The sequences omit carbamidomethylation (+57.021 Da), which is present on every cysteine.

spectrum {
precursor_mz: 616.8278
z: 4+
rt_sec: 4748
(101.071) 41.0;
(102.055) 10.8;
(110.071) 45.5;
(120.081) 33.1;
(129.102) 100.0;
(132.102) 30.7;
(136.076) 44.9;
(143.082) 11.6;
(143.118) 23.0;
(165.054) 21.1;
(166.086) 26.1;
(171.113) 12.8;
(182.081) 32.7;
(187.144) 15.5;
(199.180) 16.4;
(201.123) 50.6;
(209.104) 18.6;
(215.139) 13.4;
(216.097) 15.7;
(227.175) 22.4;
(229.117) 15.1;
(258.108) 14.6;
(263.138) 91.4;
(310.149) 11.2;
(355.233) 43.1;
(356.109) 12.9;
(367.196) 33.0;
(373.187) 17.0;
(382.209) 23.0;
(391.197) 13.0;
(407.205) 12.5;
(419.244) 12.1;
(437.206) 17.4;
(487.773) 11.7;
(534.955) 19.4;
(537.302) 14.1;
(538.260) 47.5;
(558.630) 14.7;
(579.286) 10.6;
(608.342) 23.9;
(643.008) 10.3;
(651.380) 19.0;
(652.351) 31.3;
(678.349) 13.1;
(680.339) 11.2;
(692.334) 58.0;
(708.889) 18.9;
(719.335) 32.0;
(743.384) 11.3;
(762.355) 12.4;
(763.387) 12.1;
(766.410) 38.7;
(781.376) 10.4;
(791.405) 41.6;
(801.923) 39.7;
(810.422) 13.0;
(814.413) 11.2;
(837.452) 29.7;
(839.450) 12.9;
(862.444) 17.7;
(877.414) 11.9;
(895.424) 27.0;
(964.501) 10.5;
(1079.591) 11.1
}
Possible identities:
1) DIAHTPGVAADLSHIETKAAVKGY	99%
Modified residues: none
Molecular formula: C109H174N30O35
Error: +2.6 ppm
Backbone bonds with an ion: 15 of 23
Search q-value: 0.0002
Protein match: Malate dehydrogenase, mitochondrial (MDH2, P40926)
Location: 57-80
Organism: Homo sapiens
Labelled peaks:
y1 182.081
y3 367.196
y5 537.302
y6 608.342
y8++ 419.244
y10 1079.591
y12++ 652.351
y13++ 708.889
y14++ 766.410
y15++ 801.923
y15+++ 534.955
y16++ 837.452
y16+++ 558.630
y19+++ 643.008
b2 229.117
b4 437.206
b5 538.260
b7 692.334
b8 791.405
b9 862.444
b16++ 814.413
b19++ 964.501
a2 201.123
int(AA) 143.082
int(VA-CO) 143.118
int(VA) 171.113
int(AH) 209.104
int(AAD) 258.108
int(AHT) 310.149
int(AHTP) 407.205
immonium E 102.055
immonium H 110.071
immonium Y 136.076

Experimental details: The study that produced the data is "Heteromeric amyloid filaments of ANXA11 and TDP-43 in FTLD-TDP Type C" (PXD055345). The sample derives from Homo sapiens. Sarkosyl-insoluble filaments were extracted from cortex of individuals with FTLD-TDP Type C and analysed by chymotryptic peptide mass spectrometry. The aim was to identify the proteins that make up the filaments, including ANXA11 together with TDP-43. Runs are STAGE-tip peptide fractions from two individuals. The peptides come from proteins digested with chymotrypsin. Measured on Q Exactive Plus (HCD).